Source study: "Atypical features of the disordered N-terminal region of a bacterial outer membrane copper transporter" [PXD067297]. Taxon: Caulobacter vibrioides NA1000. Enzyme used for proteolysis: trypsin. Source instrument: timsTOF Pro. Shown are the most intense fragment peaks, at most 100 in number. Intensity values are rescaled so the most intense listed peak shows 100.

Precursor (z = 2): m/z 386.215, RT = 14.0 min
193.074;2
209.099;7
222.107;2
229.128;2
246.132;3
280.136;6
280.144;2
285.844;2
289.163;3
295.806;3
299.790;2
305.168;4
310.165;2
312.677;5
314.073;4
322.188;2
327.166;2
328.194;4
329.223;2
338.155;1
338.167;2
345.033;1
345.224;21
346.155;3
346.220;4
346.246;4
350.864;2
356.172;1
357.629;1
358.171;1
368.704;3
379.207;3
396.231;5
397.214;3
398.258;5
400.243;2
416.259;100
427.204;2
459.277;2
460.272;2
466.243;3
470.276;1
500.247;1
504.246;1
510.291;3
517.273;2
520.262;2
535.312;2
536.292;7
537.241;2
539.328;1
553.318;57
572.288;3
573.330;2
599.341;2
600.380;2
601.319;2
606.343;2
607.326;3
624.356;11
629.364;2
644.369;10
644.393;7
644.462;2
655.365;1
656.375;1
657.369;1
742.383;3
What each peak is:
  345.224 y_3
  416.259 y_4
  553.318 y_5
  624.356 y_6
  312.677 y_6 2+
  356.172 b_3
  427.204 b_4
  229.128 y_2-NH3
  328.194 y_3-NH3
  536.292 y_5-NH3
  607.326 y_6-NH3
  338.155 b_3-H2O
  379.207 internal-AHAV
Assignment: FAHAVAR
Assignment confidence: 35%
Also possible: FHAAVAR (5%)
The peaks leave doubt about the order of one residue pair.